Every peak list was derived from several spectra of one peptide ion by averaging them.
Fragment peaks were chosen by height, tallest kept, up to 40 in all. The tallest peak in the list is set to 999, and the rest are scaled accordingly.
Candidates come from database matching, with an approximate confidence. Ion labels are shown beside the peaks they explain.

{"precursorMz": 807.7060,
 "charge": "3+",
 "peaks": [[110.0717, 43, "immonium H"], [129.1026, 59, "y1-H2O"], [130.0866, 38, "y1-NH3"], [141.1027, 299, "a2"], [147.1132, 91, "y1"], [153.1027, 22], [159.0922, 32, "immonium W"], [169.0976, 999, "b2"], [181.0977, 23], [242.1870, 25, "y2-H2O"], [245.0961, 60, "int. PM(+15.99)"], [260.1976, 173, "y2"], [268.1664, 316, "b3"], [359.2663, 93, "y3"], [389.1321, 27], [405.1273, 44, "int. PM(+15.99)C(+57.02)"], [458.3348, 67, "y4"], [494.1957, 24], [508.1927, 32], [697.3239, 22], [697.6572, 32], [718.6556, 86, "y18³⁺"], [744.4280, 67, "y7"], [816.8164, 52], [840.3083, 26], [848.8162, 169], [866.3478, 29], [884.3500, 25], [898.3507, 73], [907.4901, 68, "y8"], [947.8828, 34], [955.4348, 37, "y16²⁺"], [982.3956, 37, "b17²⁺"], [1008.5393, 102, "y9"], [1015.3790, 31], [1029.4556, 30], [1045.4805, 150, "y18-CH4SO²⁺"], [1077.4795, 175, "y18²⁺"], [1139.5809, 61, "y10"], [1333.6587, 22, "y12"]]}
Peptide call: PAVPM(+15.99)C(+57.02)WTEGHMTYGNDVVLK
Match probability: 98%
Lower-ranked matches: none close
Mods: oxidation on M5 and carbamidomethylation on C6
Elemental formula: C106H161N27O32S3
Theoretical neutral mass: 2420.0963 Da
From protein: V-set and immunoglobulin domain-containing protein 8 (VSIG8, P0DPA2)
Order not shown by the fragments: P1-A2, P4-M5, C6-E9, G10-H11, G15-D17

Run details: The sample under study is from Homo sapiens. The data were collected using HCD fragmentation.